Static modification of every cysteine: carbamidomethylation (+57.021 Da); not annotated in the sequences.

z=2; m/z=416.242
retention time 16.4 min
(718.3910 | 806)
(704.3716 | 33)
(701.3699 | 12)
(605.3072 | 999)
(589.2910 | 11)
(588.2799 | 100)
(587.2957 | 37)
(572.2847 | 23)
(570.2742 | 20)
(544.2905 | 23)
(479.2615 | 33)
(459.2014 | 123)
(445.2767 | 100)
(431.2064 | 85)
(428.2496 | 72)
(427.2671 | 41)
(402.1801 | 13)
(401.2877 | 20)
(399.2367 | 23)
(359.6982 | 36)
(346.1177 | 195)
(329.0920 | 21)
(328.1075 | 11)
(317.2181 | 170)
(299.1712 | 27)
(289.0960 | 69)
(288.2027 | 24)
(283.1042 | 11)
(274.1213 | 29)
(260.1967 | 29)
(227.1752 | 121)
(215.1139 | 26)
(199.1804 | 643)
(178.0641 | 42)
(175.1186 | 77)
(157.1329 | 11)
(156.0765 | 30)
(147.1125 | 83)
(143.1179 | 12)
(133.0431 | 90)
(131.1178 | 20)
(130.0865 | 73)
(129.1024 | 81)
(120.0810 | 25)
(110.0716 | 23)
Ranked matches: {"ILCQGLK": 0.99}
PTMs: only the fixed ones
Formula: C36H66N10O10S
Monoisotopic mass: 830.4684 Da
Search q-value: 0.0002
Fragment assignments: [(147.1125, "y1+"), (260.1967, "y2+"), (317.2181, "y3+"), (445.2767, "y4+"), (605.3072, "y5+"), (718.3910, "y6+"), (359.6982, "y6++"), (227.1752, "b2+"), (572.2847, "b5+"), (129.1024, "y1-H2O+"), (130.0865, "y1-NH3+"), (427.2671, "y4-H2O+"), (428.2496, "y4-NH3+"), (588.2799, "y5-NH3+"), (701.3699, "y6-NH3+"), (199.1804, "a2+"), (544.2905, "a5+"), (274.1213, "internal LC"), (289.0960, "internal CQ"), (299.1712, "internal QGL"), (346.1177, "internal CQG"), (402.1801, "internal LCQ"), (459.2014, "internal LCQG"), (133.0431, "Imm-C(cam)")]

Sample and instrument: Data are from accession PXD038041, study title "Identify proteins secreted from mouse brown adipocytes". The sample is from Mus musculus. Sample conditions: strain: immortalized brown preadipocytes; material: conditioned medium of differentiated brown adipocytes; medium: serum-free medium, 24 h; extract: 3-kDa concentrated secreted proteins, in-gel tryptic digest. For digestion, trypsin was used. Data acquired on Q Exactive.